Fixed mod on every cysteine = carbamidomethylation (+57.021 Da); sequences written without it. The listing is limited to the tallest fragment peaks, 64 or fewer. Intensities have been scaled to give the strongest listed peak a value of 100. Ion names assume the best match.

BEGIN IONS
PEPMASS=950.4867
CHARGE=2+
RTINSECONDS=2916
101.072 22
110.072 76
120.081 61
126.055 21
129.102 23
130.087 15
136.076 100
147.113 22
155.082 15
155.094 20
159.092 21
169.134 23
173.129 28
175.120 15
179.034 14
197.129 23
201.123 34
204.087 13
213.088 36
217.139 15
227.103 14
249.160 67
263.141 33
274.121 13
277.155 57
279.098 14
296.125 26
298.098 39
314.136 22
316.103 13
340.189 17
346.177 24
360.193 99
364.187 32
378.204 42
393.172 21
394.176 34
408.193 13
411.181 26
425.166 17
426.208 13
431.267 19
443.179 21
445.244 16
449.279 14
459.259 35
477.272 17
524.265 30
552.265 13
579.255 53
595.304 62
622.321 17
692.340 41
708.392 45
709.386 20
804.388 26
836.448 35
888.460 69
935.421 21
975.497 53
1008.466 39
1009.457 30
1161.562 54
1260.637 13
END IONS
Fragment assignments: 101.072 immonium Q | 129.102 y1-H2O | 130.087 y1-NH3 | 136.076 immonium Y | 147.113 y1 | 159.092 immonium W | 169.134 int(PV-CO) | 173.129 int(TV-CO) | 197.129 int(PV) | 201.123 int(TV) | 249.160 a2 | 263.141 int(VY) | 274.121 int(WS) | 277.155 b2 | 346.177 int(TVY-H2O) | 360.193 b3-H2O | 364.187 int(TVY) | 378.204 b3 | 394.176 y3 | 449.279 a4 | 459.259 b4-H2O | 477.272 b4 | 579.255 y5 | 622.321 b5-H2O | 692.340 y6 | 888.460 y8 | 975.497 y9 | 1161.562 y10 | 1260.637 y11
Peptide: YLTVYVWSPVIGQCSK (99%)
Molecular formula: C89H134N20O24S
Precursor error: -0.6 ppm
Bond coverage: 11 of 15
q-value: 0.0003
Protein: A disintegrin and metalloproteinase with thrombospondin motifs 13 (adamts13, A0A1S3NJZ7)
Location: 1022-1037
Taxon: Salmo salar
Order not fixed by the main ion series: Y1-L2, P9-V10, G12-Q13, C14-S15

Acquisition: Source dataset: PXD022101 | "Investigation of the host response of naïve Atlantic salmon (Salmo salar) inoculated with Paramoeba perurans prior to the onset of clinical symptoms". Organism(s): Salmo salar. Conditions of this sample: material: blood serum. Proteins were subjected to digestion with trypsin. These are HCD spectra acquired on Q Exactive.